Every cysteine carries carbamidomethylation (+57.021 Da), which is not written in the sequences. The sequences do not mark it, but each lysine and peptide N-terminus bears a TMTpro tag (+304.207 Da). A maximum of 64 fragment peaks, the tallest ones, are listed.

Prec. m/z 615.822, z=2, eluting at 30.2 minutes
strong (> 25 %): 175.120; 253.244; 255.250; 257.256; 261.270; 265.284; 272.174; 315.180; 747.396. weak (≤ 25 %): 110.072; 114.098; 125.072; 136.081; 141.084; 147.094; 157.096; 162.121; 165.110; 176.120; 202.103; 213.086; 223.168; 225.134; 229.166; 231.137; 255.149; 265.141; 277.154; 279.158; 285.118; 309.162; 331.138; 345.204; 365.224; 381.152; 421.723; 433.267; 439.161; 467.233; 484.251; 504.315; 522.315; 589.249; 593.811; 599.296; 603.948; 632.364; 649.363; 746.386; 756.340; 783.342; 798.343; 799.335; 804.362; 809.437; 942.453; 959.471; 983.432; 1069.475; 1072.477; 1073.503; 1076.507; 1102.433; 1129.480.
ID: QAQDPDPR
How sure: 0.98
Modifications: only the fixed ones; Bonds covered: 6 of 7; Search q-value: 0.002; Protein: Cell division cycle associated 3 (Cdca3, G3GUP6); Position in protein: 59-66; Taxon: Cricetulus griseus; Precursor neutral mass: 1229.629 Da
Assigned peaks: 175.12 is y1; 272.17 is y2; 484.25 is y4; 433.27 is b1; 504.32 is b2; 632.36 is b3; 747.40 is b4; 959.47 is b6; 255.15 is y2-NH3; 467.23 is y4-NH3; 942.45 is b6-NH3

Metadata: The sample was prepared from Cricetulus griseus. Recorded for this sample: run type: fraction series; strain: CHO-K1 GS; material: cells; extract: tryptic peptides, high pH reversed-phase fraction; fraction: fraction 1. The peptides come from proteins digested with trypsin. The experiment used timsTOF Pro as its mass spectrometer.